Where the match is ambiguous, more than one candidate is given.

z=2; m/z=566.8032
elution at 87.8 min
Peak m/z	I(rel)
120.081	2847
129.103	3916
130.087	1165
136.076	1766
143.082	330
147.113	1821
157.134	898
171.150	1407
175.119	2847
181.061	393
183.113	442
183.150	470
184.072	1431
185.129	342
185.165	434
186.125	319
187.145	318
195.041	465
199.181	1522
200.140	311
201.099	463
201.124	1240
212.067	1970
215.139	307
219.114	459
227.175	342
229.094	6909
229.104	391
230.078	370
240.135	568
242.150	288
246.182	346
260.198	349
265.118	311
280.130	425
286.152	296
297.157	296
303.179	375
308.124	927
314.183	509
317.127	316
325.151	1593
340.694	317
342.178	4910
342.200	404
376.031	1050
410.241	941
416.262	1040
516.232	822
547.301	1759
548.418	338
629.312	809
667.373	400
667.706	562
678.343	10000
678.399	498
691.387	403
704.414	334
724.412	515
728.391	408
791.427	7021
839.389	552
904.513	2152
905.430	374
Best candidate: NNLIMMLQR
Est. probability: 0.99
Modified residues: none; Intensity explained: 56%; Backbone bonds with an ion: 7 of 8; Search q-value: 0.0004
Peaks accounted for: y1 +R 175.119, y2 +Q 303.179, y3 +L 416.262, y4 +M 547.301, y5 +M 678.343, y6 +I 791.427, y7 +L 904.513, b2 +NN 229.094, b3 +L 342.178, y2-NH3 286.152, b2-NH3 212.067, b3-NH3 325.151, a2 201.099, a3 314.183, int(LI-CO) 199.181, int(LI) 227.175, int(LQ) 242.150

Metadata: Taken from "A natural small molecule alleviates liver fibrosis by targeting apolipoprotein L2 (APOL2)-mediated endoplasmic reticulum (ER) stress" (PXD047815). The sample originates from Homo sapiens. The sample: strain: LX-2; material: cell lysate; treatment: TGF-β1. Enzyme used for proteolysis: trypsin. Spectra were acquired by HCD fragmentation; the instrument was Q Exactive.